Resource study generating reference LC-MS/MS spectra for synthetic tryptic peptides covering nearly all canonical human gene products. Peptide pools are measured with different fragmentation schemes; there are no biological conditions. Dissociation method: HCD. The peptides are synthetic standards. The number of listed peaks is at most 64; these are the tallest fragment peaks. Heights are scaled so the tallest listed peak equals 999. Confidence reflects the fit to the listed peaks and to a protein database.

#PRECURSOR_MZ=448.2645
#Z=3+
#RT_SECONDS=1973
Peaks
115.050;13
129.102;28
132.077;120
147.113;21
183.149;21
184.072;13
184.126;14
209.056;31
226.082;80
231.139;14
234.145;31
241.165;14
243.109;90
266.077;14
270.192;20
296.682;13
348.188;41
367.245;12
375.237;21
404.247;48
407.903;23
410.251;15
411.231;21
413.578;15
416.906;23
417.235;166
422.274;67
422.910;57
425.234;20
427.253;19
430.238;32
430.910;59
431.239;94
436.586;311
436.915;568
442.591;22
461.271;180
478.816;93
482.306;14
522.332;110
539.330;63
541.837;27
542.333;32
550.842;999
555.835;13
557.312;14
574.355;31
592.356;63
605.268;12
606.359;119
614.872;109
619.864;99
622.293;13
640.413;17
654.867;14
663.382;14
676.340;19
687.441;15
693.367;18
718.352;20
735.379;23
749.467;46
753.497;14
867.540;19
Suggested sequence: NQGSLRLILNSK - very high, 99%
Elemental formula: C57H103N19O18 | Calculated monoisotopic mass: 1341.7728 Da | Explained intensity: 49% | Precursor neutral mass: 1341.772 Da | Order not fixed by the main ion series: none
Peak annotations: 129.102 [y1-H2O], 147.113 [y1], 226.082 [b2-NH3], 231.139 [y4++], 234.145 [y2], 243.109 [b2], 270.192 [LR internal], 348.188 [y3], 410.251 [y11+++], 422.274 [y7++], 442.591 [prec-NH3+++], 461.271 [y4], 478.816 [y8++], 522.332 [y9++], 541.837 [y10-H2O++], 542.333 [y10-NH3++], 550.842 [y10++], 574.355 [y5], 606.359 [y11-NH3++], 614.872 [y11++], 687.441 [y6]